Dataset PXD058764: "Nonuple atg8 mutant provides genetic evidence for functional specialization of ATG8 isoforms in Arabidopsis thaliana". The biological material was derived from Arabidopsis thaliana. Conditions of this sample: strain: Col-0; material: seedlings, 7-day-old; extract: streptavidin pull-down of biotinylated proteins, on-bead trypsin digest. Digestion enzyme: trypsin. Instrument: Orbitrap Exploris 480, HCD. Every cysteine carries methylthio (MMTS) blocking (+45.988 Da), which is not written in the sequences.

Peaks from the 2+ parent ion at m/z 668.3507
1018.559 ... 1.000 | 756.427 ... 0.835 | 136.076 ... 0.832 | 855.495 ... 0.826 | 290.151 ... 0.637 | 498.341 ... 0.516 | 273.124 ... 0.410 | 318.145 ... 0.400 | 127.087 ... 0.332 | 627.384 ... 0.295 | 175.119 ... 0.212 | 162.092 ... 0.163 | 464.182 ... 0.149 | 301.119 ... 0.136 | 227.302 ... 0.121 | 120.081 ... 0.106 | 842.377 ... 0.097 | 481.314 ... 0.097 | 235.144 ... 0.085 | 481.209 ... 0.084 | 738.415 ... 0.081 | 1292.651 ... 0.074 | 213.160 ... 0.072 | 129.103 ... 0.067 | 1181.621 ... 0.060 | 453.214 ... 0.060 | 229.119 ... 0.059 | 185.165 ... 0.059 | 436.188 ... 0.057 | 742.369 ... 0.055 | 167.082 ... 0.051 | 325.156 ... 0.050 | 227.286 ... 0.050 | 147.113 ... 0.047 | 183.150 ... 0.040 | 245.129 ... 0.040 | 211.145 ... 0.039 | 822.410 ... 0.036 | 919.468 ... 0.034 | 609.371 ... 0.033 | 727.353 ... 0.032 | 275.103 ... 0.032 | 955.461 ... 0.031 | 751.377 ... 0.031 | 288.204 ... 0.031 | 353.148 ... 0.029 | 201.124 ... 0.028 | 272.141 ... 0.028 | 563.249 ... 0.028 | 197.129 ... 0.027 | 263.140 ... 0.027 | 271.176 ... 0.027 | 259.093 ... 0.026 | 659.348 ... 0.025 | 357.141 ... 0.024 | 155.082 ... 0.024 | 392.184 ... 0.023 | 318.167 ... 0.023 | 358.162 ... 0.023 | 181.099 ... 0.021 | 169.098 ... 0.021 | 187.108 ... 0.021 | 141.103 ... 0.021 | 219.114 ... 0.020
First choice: [Delta:H(2)C(2)]-QYYVEEPLLR
Confidence: high, 85%
Mods: an acetaldehyde adduct on the N-terminus
Precursor error: -0.2 ppm
Bond coverage: 8 of 9
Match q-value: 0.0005
Order not fixed by the main ion series: P7-L8
Assigned peaks:
| m/z | ion |
|---|---|
| 127.087 | a1 |
| 136.076 | imm. Y |
| 155.082 | b1 |
| 175.119 | y1 |
| 183.150 | int(PL-28) |
| 201.124 | int(VE-28) |
| 211.145 | int(PL) |
| 229.119 | int(VE) |
| 235.144 | int(YV-28) |
| 259.093 | int(EE) |
| 263.140 | int(YV) |
| 271.176 | y2-17 |
| 288.204 | y2 |
| 290.151 | a2 |
| 301.119 | b2-17 |
| 318.145 | b2 |
| 358.162 | int(VEE) |
| 392.184 | int(YVE) |
| 453.214 | a3 |
| 464.182 | b3-17 |
| 481.209 | b3 |
| 481.314 | y4-17 |
| 498.341 | y4 |
| 563.249 | b4-17 |
| 609.371 | y5-18 |
| 627.384 | y5 |
| 659.348 | parent-18^2+ |
| 738.415 | y6-18 |
| 756.427 | y6 |
| 855.495 | y7 |
| 1018.559 | y8 |
| 1181.621 | y9 |